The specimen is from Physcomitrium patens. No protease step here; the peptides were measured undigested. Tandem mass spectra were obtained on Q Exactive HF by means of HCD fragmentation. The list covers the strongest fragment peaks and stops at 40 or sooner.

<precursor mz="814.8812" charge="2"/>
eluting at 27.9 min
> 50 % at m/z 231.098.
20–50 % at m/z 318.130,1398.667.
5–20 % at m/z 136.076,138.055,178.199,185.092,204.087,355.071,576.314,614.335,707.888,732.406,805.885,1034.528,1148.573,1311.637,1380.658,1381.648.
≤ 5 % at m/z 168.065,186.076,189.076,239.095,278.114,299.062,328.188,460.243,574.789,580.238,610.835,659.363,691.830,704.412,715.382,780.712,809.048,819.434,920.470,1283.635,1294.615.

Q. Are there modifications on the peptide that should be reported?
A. No, nothing to report.

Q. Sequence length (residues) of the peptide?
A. Peptide length = 15 residues.

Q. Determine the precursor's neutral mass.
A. Taking the proton mass 1.00728 off the m/z and then multiplying by 2 gives 1627.748 Da.

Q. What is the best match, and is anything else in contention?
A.
1. KVNYAGVSTNNYSPD | near certain

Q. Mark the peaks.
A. {"231.098": "y2", "318.130": "y3", "576.314": "b5", "732.406": "b7", "819.434": "b8", "1034.528": "b10", "1148.573": "b11", "574.789": "b11^2", "1311.637": "b12", "1398.667": "b13", "715.382": "b7-NH3", "1294.615": "b12-NH3", "1380.658": "b13-H2O", "1381.648": "b13-NH3", "704.412": "a7", "1283.635": "a12", "805.885": "prec-H2O^2", "185.092": "internal-SP", "278.114": "internal-NY", "136.076": "imm(Y)"}

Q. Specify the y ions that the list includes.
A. y2 and y3.

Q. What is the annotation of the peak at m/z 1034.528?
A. m/z 1034.528 corresponds to b10, i.e. the first 10 residues (KVNYAGVSTN), charge 1+.